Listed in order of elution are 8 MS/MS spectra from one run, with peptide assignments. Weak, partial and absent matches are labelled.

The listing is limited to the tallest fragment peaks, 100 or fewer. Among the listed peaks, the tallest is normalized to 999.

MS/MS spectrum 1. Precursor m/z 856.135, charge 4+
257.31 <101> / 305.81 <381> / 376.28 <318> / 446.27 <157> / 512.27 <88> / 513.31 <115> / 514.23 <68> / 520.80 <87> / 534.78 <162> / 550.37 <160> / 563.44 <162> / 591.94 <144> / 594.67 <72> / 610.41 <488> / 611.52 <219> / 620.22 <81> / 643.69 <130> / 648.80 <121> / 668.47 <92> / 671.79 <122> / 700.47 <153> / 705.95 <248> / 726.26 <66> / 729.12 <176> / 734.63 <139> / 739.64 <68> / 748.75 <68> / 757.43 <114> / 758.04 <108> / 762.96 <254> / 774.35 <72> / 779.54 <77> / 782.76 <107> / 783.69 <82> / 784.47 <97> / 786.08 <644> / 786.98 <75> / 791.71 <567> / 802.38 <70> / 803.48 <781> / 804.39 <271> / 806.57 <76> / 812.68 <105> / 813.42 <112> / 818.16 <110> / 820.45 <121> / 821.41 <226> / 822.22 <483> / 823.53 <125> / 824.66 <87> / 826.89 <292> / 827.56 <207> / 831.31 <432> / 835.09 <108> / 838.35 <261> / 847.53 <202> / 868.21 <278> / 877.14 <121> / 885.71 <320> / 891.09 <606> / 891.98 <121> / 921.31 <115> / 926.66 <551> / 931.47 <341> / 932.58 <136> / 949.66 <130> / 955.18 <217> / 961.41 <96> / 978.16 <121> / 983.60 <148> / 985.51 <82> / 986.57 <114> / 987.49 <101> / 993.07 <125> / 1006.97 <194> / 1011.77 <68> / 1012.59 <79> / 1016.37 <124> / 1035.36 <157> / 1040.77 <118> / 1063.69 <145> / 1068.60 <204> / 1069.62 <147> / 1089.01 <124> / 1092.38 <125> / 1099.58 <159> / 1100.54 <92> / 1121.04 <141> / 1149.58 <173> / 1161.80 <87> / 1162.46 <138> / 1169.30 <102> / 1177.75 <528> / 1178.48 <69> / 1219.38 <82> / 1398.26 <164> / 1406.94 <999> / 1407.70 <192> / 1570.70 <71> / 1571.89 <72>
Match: (+229.16)-TDNAGDQHGGGGGGGGGAGAAGGGGGGENYDD(-18.01)PHK(+229.16) (0.45); alternatively (+229.16)-TDNAGDQHGGGGGGGGGAGAAGGGGGGENYD(-18.01)DPHK(+229.16) (0.45)
Positional isomers that this scan does not fully resolve.
Neutral mass: 3420.511 Da
Annotated peaks for the first candidate:
257.31	y2++
305.81	y3++
376.28	y1
446.27	b2
513.31	y2
534.78	b8++
550.37	y7++
563.44	b9++
591.94	b10++
610.41	y3
611.52	y3 isotope
620.22	b11++
648.80	b12++
700.47	y11++
705.95	b14++
734.63	b15++
757.43	y13++
762.96	b16++
779.54	y27-H2O+++
786.08	y14++
791.71	b17++
803.48	b6
804.39	b6 isotope
821.41	y15++
822.22	y5
826.89	b18++
831.31	y28+++
885.71	y17++
891.09	b20++
921.31	y18++
926.66	b21++
931.47	b7
932.58	b7 isotope
949.66	y19++
955.18	b22++
978.16	y20++
983.60	b23++
985.51	y6
993.07	y33+++
1011.77	b24++
1016.37	b34+++
1035.36	y22++
1040.77	b25++
1063.69	y23++
1068.60	b8
1069.62	b8 isotope
1092.38	y24++
1099.58	y7
1100.54	y7 isotope
1162.46	b28++
1177.75	y27++
1219.38	b29++
1406.94	b32++
1570.70	y14
1571.89	y14 isotope

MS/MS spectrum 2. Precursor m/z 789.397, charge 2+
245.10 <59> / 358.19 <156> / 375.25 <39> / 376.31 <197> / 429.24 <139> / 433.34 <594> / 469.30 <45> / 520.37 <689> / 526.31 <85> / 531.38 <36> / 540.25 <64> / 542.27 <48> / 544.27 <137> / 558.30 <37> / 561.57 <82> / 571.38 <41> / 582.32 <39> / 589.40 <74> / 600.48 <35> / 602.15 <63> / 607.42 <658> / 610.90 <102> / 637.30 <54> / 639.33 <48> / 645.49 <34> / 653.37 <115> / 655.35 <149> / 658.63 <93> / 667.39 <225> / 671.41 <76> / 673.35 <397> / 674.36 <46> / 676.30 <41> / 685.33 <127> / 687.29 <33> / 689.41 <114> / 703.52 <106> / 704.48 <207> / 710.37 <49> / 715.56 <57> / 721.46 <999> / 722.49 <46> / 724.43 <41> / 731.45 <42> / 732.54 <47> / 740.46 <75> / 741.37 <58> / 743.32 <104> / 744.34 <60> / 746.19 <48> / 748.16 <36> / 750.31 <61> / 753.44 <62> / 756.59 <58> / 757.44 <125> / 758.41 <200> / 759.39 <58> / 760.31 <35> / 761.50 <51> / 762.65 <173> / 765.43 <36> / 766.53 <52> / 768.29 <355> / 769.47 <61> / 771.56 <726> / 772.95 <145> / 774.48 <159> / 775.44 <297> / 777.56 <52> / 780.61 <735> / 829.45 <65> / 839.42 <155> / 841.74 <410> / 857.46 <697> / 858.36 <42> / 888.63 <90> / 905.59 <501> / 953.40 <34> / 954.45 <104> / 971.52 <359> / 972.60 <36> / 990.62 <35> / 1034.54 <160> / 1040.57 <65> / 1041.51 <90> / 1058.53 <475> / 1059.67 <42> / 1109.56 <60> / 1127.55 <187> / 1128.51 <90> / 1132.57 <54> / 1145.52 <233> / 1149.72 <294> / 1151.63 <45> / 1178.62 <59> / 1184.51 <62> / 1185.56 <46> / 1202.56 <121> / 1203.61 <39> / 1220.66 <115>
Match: DELADEIANSSGK(+229.16) (0.99)
PTMs: a TMT 6/10/11-plex tag on K13 | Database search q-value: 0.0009 | Neutral mass: 1576.779 Da
Annotated peaks:
245.10	b2
358.19	b3
376.31	y1
429.24	b4
433.34	y2
520.37	y3
526.31	b5-H2O
544.27	b5
589.40	y4-H2O
607.42	y4
610.90	y10++
655.35	b6-H2O
667.39	y11++
673.35	b6
674.36	b6 isotope
703.52	y5-H2O
704.48	y5-NH3
721.46	y5
722.49	y5 isotope
758.41	a7
774.48	y6-H2O
775.44	y6-NH3
780.61	p-H2O++
829.45	a8
839.42	b8-H2O
857.46	b8
858.36	b8 isotope
888.63	y7-NH3
905.59	y7
953.40	b9-H2O
954.45	b9-NH3
971.52	b9
972.60	b9 isotope
1034.54	y8
1040.57	b10-H2O
1041.51	b10-NH3
1058.53	b10
1059.67	b10 isotope
1127.55	b11-H2O
1145.52	b11
1149.72	y9
1184.51	b12-H2O
1202.56	b12
1220.66	y10

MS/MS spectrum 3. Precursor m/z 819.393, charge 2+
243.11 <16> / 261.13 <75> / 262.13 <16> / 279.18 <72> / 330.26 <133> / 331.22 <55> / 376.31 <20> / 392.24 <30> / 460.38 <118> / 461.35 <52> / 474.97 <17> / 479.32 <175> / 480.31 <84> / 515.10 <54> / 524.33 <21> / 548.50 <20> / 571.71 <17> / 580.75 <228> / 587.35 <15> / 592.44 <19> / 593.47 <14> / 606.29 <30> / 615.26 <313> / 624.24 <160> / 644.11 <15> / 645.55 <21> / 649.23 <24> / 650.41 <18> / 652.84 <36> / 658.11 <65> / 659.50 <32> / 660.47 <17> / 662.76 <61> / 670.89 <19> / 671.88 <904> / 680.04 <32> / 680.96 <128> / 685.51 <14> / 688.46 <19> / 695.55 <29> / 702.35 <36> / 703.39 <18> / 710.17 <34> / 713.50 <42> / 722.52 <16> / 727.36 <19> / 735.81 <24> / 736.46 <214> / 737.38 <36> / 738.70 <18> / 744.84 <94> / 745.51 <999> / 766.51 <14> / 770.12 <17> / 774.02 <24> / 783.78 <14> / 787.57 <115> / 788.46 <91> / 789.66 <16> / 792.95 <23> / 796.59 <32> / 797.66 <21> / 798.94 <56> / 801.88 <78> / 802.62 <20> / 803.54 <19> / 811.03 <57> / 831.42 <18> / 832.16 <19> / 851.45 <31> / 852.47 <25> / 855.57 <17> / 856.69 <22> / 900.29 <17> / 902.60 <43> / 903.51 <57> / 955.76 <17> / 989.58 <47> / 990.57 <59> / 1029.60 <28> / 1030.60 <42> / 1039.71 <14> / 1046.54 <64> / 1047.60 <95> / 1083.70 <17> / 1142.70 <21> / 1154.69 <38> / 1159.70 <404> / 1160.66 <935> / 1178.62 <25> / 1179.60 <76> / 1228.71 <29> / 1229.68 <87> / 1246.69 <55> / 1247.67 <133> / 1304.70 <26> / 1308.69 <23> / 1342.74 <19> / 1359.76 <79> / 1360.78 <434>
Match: (+229.16)-TEPTEDSGISLEM (0.99)
PTMs: a TMT 6/10/11-plex tag on the N-terminus | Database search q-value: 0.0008 | Neutral mass: 1636.771 Da
Annotated peaks:
261.13	y2-H2O
279.18	y2
392.24	y3
460.38	b2
479.32	y4
592.44	y5
736.46	y7
737.38	y7 isotope
787.57	b5
851.45	y8
902.60	b6
989.58	b7
1046.54	b8
1159.70	b9
1178.62	y11
1228.71	b10-H2O
1229.68	b10-NH3
1246.69	b10
1359.76	b11

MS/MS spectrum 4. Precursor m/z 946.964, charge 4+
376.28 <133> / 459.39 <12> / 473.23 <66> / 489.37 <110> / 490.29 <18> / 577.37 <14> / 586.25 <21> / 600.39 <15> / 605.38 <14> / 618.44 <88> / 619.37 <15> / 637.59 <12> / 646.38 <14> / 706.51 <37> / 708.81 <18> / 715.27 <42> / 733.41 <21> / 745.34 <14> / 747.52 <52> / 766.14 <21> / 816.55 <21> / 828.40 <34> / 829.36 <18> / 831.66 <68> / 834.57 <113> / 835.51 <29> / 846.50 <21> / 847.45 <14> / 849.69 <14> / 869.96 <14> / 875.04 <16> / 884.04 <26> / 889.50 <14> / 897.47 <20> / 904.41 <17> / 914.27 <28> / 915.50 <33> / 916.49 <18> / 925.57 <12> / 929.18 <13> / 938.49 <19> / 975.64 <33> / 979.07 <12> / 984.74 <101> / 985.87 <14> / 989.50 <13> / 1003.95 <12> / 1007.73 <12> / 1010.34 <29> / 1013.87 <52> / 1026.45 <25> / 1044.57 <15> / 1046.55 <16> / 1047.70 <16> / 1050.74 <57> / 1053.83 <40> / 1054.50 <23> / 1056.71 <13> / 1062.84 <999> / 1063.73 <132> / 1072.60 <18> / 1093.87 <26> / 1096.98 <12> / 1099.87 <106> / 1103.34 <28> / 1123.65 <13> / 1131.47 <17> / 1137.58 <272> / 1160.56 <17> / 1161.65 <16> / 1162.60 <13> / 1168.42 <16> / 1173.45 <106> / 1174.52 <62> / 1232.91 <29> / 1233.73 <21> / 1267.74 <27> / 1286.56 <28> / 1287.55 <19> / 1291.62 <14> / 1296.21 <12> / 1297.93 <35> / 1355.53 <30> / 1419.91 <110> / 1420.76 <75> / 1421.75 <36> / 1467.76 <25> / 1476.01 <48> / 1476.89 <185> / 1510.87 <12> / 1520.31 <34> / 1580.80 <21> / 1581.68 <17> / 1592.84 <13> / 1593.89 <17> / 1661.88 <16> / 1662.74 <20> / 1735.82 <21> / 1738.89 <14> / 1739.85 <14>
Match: (+229.16)-AIYEPTEEEC(+57.02)EWK(+229.16)PDEEDEISEELK(+229.16) (0.99)
PTMs: a TMT 6/10/11-plex tag on the N-terminus, carbamidomethylation on C10, a TMT 6/10/11-plex tag on K13 and a TMT 6/10/11-plex tag on K25 | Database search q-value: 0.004 | Neutral mass: 3783.827 Da
Annotated peaks:
376.28	y1
489.37	y2
490.29	y2 isotope
618.44	y3
619.37	y3 isotope
706.51	b4
747.52	y4
816.55	y5-H2O
831.66	y12++
834.57	y5
835.51	y5 isotope
884.04	b12++
1010.34	y13++
1062.84	b13++
1103.34	y14++
1297.93	b17++
1419.91	b19++
1580.80	b11
1581.68	b11 isotope
1661.88	y12
1662.74	y12 isotope

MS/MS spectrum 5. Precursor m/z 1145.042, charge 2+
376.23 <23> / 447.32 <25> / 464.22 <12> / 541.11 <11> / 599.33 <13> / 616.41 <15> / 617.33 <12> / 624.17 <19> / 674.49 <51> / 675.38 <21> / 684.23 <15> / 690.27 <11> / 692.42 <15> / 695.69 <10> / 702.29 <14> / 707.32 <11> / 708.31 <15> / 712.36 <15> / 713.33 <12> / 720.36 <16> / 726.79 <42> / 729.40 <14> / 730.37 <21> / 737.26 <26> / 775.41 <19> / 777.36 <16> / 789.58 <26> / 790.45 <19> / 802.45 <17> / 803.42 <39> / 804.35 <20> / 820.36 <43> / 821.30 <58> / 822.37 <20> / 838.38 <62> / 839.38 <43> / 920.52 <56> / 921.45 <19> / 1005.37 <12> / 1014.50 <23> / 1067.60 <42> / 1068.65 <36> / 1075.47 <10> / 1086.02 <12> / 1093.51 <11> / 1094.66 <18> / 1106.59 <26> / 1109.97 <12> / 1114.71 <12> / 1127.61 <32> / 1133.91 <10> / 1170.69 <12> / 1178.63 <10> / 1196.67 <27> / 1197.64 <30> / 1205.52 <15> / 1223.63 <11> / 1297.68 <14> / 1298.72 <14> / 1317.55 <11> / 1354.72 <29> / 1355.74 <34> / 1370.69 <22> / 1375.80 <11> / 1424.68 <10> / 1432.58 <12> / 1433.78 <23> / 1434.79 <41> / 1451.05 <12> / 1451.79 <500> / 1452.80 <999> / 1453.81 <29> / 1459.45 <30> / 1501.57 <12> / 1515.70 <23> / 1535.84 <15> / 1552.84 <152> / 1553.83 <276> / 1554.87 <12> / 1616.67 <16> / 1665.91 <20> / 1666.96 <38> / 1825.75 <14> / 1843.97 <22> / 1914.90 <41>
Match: FDSNC(+57.02)ITPGTEFMDNLAK(+229.16) (0.99)
PTMs: carbamidomethylation on C5 and a TMT 6/10/11-plex tag on K18 | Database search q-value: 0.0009 | Neutral mass: 2288.069 Da
Annotated peaks:
376.23	y1
447.32	y2
674.49	y4
675.38	y4 isotope
737.26	b6
789.58	y5
820.36	b7-H2O
821.30	b7-NH3
822.37	b7-NH3 isotope
838.38	b7
839.38	b7 isotope
920.52	y6
921.45	y6 isotope
1067.60	y7
1068.65	y7 isotope
1093.51	b10
1196.67	y8
1354.72	y10
1433.78	y11-H2O
1434.79	y11-NH3
1451.79	y11
1552.84	y12
1665.91	y13

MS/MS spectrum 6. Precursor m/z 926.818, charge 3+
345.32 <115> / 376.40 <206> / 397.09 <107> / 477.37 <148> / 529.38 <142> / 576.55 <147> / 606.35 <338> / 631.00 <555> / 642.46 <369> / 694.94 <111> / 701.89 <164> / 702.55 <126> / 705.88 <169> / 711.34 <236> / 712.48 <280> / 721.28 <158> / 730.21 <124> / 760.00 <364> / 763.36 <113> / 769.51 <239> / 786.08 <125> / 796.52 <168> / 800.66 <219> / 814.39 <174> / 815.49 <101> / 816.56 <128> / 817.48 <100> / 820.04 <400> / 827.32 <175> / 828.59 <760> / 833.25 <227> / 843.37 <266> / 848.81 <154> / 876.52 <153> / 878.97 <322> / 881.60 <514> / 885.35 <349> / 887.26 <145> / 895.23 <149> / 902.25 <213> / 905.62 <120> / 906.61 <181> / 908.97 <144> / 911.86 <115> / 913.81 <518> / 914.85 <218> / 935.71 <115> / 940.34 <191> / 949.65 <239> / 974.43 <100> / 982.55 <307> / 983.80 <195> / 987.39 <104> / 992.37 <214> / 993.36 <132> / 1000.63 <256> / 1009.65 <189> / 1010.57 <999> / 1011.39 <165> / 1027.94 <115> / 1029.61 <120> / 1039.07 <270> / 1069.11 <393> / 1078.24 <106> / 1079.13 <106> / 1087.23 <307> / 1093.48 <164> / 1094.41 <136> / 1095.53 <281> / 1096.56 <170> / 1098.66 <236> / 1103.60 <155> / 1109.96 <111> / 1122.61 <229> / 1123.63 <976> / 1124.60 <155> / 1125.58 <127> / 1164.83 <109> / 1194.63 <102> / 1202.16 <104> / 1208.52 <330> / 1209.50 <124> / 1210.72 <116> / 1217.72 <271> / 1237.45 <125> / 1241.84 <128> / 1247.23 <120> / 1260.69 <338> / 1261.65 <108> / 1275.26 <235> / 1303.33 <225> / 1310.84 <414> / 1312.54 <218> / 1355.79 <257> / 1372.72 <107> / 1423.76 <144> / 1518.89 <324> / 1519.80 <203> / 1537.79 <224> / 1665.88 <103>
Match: (+229.16)-DALLSALSIQNYHLEC(+57.02)N(+0.98)ETK(+229.16) (0.99)
PTMs: a TMT 6/10/11-plex tag on the N-terminus, carbamidomethylation on C16, deamidation on N17 and a TMT 6/10/11-plex tag on K20 | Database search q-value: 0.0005 | Neutral mass: 2777.432 Da
Annotated peaks:
345.32	b1
376.40	y1
477.37	y2
529.38	b3
606.35	y3
631.00	y8++
642.46	b4
760.00	b12++
769.51	y10++
800.66	b6
828.59	b13++
881.60	y5
885.35	b14++
949.65	b15++
982.55	b8-H2O
1000.63	b8
1010.57	y6
1011.39	y6 isotope
1029.61	b16++
1069.11	y16++
1078.24	b17-H2O++
1087.23	b17++
1123.63	y7
1124.60	y7 isotope
1202.16	b19++
1217.72	y19++
1241.84	b10
1260.69	y8
1261.65	y8 isotope
1355.79	b11
1423.76	y9
1518.89	b12
1519.80	b12 isotope
1537.79	y10
1665.88	y11

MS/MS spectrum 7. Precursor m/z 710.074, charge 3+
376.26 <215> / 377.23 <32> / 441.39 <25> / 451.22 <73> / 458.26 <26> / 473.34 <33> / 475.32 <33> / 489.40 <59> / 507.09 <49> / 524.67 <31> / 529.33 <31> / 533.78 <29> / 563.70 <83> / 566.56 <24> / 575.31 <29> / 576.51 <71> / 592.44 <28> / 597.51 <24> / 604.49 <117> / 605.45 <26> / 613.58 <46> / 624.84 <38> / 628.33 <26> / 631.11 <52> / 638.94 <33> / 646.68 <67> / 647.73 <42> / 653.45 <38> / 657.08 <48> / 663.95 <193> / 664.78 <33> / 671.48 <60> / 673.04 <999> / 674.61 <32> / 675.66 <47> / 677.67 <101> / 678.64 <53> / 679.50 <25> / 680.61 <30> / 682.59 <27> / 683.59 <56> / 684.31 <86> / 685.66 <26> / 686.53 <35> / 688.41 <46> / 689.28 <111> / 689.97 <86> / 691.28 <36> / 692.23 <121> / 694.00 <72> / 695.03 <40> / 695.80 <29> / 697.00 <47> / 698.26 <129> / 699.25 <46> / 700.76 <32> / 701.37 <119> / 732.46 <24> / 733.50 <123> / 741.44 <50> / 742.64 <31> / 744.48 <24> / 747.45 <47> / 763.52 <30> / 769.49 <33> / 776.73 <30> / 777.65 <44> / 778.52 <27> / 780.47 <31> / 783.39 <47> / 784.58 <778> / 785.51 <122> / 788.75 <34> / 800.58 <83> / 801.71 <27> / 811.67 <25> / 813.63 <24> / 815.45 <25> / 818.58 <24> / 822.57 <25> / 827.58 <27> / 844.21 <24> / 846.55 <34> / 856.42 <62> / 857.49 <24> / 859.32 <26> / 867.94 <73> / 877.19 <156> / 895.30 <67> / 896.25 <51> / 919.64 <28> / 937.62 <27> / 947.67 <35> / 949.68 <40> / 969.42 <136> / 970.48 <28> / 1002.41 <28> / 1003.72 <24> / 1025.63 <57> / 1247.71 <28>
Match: (+229.16)-VVVSGLPPSGSWQ(+0.98)DLK(+229.16) (0.98)
PTMs: a TMT 6/10/11-plex tag on the N-terminus, deamidation on Q13 and a TMT 6/10/11-plex tag on K16 | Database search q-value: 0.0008 | Neutral mass: 2127.200 Da
Annotated peaks:
376.26	y1
377.23	y1 isotope
489.40	y2
604.49	y3
663.95	y10-H2O++
671.48	b5
673.04	y10++
698.26	b12++
733.50	y4
784.58	b6
785.51	b6 isotope
877.19	b15++
919.64	y5
1247.71	y9

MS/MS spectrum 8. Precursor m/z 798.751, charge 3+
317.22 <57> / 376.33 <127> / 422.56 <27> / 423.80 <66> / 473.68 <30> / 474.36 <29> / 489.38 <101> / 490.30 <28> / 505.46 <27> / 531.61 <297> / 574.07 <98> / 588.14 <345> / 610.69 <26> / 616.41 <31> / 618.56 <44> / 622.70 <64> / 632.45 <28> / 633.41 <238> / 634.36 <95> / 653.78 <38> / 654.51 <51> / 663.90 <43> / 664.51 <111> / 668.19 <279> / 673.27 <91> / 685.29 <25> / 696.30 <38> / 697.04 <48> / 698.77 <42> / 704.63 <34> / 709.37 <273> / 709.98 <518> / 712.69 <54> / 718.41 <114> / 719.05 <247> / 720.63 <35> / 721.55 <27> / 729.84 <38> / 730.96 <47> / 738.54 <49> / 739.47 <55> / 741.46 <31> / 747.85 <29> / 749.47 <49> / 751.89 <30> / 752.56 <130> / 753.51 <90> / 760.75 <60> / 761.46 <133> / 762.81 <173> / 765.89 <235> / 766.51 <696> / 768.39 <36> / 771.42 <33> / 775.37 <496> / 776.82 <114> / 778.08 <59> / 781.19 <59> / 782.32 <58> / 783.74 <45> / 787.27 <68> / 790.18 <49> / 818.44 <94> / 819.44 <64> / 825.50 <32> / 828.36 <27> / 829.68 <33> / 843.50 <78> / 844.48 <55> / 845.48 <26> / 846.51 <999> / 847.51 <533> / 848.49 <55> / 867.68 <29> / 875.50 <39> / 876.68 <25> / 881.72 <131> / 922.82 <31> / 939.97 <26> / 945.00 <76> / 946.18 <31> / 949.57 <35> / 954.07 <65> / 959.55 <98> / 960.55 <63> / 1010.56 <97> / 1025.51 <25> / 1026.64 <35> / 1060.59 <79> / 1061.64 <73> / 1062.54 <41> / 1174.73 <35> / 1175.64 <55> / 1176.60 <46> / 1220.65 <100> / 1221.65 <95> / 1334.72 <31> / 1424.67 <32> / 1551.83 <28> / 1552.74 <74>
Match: (+229.16)-LFTFHADIC(+57.02)TLPDT(+27.99)EK(+229.16) (0.90)
PTMs: a TMT 6/10/11-plex tag on the N-terminus, carbamidomethylation on C9, formylation on T14 and a TMT 6/10/11-plex tag on K16 | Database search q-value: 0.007 | Neutral mass: 2393.231 Da
Annotated peaks:
376.33	y1
505.46	y2
531.61	b7++
588.14	b8++
616.41	y3-H2O
668.19	b9++
709.37	b10-H2O++
718.41	b10++
738.54	b4
749.47	y4
765.89	b11-H2O++
775.37	b11++
846.51	y5
847.51	y5 isotope
875.50	b5
876.68	b5 isotope
959.55	y6
960.55	y6 isotope
1026.64	y15++
1060.59	y7
1174.73	b8
1220.65	y8
1221.65	y8 isotope
1334.72	b9

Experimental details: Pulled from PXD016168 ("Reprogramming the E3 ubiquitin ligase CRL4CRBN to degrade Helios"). The sample under study is from Homo sapiens. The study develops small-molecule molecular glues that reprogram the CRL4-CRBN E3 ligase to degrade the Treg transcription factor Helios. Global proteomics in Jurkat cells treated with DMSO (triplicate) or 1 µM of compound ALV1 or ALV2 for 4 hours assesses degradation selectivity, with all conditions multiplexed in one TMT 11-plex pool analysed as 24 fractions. Recorded for this sample: run type: fraction series; strain: Jurkat; material: cells; health: T-cell acute lymphoblastic leukemia cell line; time: 4 hours; tmt channels: vehicle (DMSO) x3, ALV1 1 µM, ALV2 1 µM; fraction: 23. The digestion used trypsin. The spectra come from Orbitrap Fusion Lumos, and fragmentation was by CID. Fragment tolerance: 0.5 m/z.